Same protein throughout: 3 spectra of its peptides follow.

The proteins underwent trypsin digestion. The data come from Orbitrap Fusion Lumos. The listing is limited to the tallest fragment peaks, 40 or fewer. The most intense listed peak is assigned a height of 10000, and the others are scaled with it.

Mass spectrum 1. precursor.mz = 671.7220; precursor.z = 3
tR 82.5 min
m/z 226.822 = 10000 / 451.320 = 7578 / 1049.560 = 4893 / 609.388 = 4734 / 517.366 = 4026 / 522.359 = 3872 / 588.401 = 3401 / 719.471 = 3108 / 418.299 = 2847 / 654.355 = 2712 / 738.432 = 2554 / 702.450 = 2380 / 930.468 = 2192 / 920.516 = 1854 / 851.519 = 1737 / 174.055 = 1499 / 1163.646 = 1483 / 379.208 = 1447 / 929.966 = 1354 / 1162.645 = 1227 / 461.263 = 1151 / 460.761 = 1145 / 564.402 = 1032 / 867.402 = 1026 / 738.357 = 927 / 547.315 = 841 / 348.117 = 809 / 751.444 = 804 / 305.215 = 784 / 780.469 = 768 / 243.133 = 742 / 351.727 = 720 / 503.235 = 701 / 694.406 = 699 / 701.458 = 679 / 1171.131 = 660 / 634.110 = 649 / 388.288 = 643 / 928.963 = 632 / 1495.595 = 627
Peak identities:
451.320	y1 +K(tmtpro)
522.359	y2 +A
609.388	y3 +S
738.432	y4 +E
851.519	y5 +I
418.299	b1 +(tmtpro)-I
517.366	b2 +V
588.401	b3 +A
702.450	b4 +N
920.516	b5 +W(diox)
1049.560	b6 +E
1162.645	b7 +I
243.133	int EI
348.117	int W(diox)E
305.215	tag ion
1163.646	b7 13C
ID: (tmtpro)-IVANW(diox)EIIESAK(tmtpro)
P(correct): 90%
Alternatives: none

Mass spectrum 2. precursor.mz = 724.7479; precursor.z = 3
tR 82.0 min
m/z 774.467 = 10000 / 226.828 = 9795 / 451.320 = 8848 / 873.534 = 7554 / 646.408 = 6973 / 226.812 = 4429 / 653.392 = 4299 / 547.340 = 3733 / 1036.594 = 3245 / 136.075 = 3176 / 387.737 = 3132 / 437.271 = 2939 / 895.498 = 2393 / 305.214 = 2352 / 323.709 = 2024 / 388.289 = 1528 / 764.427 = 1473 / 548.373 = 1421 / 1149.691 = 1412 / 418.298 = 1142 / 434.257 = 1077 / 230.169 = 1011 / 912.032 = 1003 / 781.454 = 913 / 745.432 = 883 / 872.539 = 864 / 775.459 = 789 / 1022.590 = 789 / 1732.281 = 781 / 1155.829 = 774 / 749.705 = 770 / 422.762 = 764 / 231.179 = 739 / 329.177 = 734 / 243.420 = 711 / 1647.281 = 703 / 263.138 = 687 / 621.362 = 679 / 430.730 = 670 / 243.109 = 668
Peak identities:
451.320	y1 +K(tmtpro)
653.392	y2 +W(ox)
781.454	y3 +Q
895.498	y4 +N
434.257	b1 +(tmtpro)-E
547.340	b2 +L
646.408	b3 +V
774.467	b4 +Q
873.534	b5 +V
1036.594	b6 +Y
1149.691	b7 +L
764.427	y3-NH3
243.109	int QN
263.138	int VY
136.075	imm Y
305.214	tag ion
ID: (tmtpro)-ELVQVYLQNQW(ox)K(tmtpro)
P(correct): 90%
Alternatives: none

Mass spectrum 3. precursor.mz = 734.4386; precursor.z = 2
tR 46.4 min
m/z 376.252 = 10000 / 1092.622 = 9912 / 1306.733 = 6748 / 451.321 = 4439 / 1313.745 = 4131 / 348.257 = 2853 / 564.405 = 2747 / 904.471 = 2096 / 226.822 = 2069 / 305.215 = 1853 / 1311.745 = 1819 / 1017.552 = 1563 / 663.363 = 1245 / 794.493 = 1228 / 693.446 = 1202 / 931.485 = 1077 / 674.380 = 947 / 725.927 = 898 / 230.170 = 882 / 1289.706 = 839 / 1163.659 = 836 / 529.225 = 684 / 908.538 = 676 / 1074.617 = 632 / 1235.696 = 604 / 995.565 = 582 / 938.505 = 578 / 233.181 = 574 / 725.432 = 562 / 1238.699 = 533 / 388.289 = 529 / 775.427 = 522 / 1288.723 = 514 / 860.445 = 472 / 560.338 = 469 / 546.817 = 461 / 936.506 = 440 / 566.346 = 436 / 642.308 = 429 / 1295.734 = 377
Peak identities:
451.321	y1 +K(tmtpro)
564.405	y2 +L
693.446	y3 +E
794.493	y4 +T
908.538	y5 +N
995.565	y6 +S
1092.622	y7 +P
546.817	y7(2+)
376.252	b1 +(tmtpro)-A
560.338	b3 +PS
674.380	b4 +N
775.427	b5 +T
904.471	b6 +E
1017.552	b7 +L
1074.617	y7-H2O
348.257	a1
725.432	prec-H2O(2+)
725.927	prec-NH3(2+)
529.225	int PSNTE
642.308	int PSNTEL
305.215	tag ion
ID: (tmtpro)-APSNTELK(tmtpro)
P(correct): 99%
Alternatives: none

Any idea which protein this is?
ABC transporter, substrate binding protein (appA, Q6ML31).

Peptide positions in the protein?
APSNTELK (25-32), IVANWEIIESAK (99-110), ELVQVYLQNQWK (411-422).

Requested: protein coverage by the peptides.
A total of 32 of 564 residues (6%).